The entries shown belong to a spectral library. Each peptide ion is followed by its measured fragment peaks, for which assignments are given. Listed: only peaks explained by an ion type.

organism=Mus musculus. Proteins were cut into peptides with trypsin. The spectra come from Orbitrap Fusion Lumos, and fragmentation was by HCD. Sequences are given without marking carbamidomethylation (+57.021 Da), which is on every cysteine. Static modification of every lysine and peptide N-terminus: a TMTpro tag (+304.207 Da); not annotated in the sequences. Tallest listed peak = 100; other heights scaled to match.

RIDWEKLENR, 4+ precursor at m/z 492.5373
159.092 <14> imm W,
175.119 <28> y1,
231.162 <11> b1++,
272.136 <13> y2-NH3,
289.162 <47> y2,
305.215 <27> tag ion,
345.217 <100> b3++,
482.297 <10> y5++,
531.292 <12> y4,
560.333 <19> b8+++,
639.861 <52> y7++,
672.402 <15> b3-NH3
Confidence: 0.99

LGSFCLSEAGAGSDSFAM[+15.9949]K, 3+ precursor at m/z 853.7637
120.081 <30> imm F,
199.072 <13> int(SE-H2O),
203.066 <6> int(SD),
217.082 <13> int(SE),
288.119 <6> int(SEA),
303.201 <6> y3-CH4SO++,
305.215 <19> tag ion,
335.201 <8> y3++,
345.141 <6> int(SEAG),
390.304 <6> a1,
418.299 <37> b1,
451.321 <86> y1,
475.320 <16> b2,
534.358 <53> a3,
544.342 <12> b3-H2O,
562.353 <52> b3,
598.356 <52> y2,
605.396 <65> y3-CH4SO,
669.394 <56> y3,
681.428 <11> a4,
691.411 <15> b4-H2O,
709.422 <84> b4,
752.464 <20> y4-CH4SO,
816.462 <14> y4,
839.497 <20> y5-CH4SO,
841.458 <15> a5,
869.452 <100> b5,
903.496 <19> y5,
982.537 <60> b6,
1018.523 <10> y6,
1041.561 <10> y7-CH4SO,
1051.557 <18> b7-H2O,
1069.568 <24> b7,
1098.578 <21> y8-CH4SO,
1162.577 <16> y8,
1170.619 <9> a8,
1180.603 <10> b8-H2O,
1198.613 <24> b8,
1226.634 <13> y10-CH4SO,
1269.647 <18> b9,
1290.639 <10> y10,
1326.676 <12> b10,
1397.712 <6> b11
Confidence: 0.99

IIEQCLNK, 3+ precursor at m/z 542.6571
101.071 <8> imm Q,
102.055 <10> imm E,
240.098 <15> int(EQ-H2O),
243.134 <5> int(IE),
246.127 <12> int(CL-CO),
258.109 <8> int(EQ),
274.122 <2> int(CL),
289.097 <2> int(QC),
305.215 <26> tag ion,
371.193 <3> int(IEQ),
390.304 <14> a1,
418.299 <80> b1,
451.320 <48> y1,
503.389 <3> a2,
531.383 <87> b2,
547.353 <2> y2-H2O,
548.336 <15> y2-NH3,
565.363 <100> y2,
632.431 <6> a3,
660.426 <70> b3,
678.448 <29> y3,
760.490 <6> a4,
770.476 <2> b4-H2O,
788.484 <38> b4,
821.454 <2> y4-NH3,
838.479 <7> y4,
920.520 <5> a5,
931.492 <4> b5-NH3,
948.514 <11> b5
Confidence: 0.99